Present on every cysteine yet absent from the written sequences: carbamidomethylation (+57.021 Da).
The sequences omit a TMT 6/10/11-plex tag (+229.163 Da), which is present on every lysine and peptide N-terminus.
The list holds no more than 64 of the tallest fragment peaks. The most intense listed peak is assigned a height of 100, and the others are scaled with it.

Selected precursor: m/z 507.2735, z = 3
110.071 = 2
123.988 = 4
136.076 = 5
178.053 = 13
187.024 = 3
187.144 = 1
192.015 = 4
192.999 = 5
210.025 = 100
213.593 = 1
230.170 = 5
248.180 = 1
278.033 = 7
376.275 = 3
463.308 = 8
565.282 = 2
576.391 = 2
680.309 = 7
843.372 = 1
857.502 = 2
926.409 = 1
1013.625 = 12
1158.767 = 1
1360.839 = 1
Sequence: DGYN(+0.98)YTLSK
How sure: 99%
Calculated monoisotopic mass: 1518.7972 Da
Intensity explained: 18%
Backbone bonds with an ion: 6 of 8
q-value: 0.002
Protein: Protein S100-A11 (S100A11, P31949)
Location: 28-36
Observed mass: 1518.799 Da
Residues the ladder does not order: D1-Y3
Marked peaks:
ion	m/z
imm(Y)	136.08
tag ion	230.17
y1	376.28
y2	463.31
b3	565.28
y3	576.39
b4	680.31
b5	843.37
b6-H2O	926.41

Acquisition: Organism of origin: Homo sapiens. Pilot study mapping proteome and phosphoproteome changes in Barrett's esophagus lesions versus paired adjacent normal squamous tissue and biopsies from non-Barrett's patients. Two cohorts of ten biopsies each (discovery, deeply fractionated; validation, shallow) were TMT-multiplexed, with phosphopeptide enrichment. Experimental condition: material: esophageal biopsy; multiplexed: Barrett's esophagus, paired adjacent normal and non-Barrett's control biopsies. Digestion: trypsin. Mass spectrometer used: Q Exactive HF-X. Fragments with a clear isotope pattern were recalculated as singly charged ions.